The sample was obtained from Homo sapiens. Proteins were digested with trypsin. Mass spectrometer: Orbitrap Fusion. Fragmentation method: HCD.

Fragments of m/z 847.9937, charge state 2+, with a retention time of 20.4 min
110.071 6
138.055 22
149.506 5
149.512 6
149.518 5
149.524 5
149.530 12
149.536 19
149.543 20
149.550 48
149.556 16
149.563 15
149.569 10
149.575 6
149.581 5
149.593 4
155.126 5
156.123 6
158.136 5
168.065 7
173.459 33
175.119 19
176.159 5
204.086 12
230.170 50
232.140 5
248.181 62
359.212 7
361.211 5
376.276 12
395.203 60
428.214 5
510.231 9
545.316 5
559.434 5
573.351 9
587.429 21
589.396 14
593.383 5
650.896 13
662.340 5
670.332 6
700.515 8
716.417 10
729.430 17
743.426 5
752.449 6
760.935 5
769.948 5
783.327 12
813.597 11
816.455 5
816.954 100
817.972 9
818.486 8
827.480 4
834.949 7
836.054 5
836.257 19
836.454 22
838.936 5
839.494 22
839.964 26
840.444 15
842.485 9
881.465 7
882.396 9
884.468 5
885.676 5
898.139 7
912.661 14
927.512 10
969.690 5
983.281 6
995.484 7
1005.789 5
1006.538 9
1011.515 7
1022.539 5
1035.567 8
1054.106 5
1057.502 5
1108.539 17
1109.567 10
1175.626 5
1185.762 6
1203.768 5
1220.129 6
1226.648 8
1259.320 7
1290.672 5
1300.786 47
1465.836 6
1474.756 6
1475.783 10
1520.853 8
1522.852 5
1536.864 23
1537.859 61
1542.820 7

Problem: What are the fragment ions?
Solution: 175.119 is y1 +R; 232.140 is y2 +G; 395.203 is y3 +Y; 510.231 is y4 +D; 783.327 is y7 +GSE; 882.396 is y8 +V; 995.484 is y9 +L; 587.429 is b1 +(tmt)-K(tmt); 700.515 is b2 +L; 813.597 is b3 +L; 912.661 is b4 +V; 969.690 is b5 +G; 1185.762 is b7 +SE; 593.383 is b7 2+; 1300.786 is b8 +D; 650.896 is b8 2+; 760.935 is b10 2+ +YG; 559.434 is a1; 230.170 is cleaved tag

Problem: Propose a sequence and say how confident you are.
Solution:
  (tmt)-K(tmt)LLVGSEDYGR [99%]

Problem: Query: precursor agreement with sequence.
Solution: Theory gives m/z 847.9957; the error is then -2.4 ppm.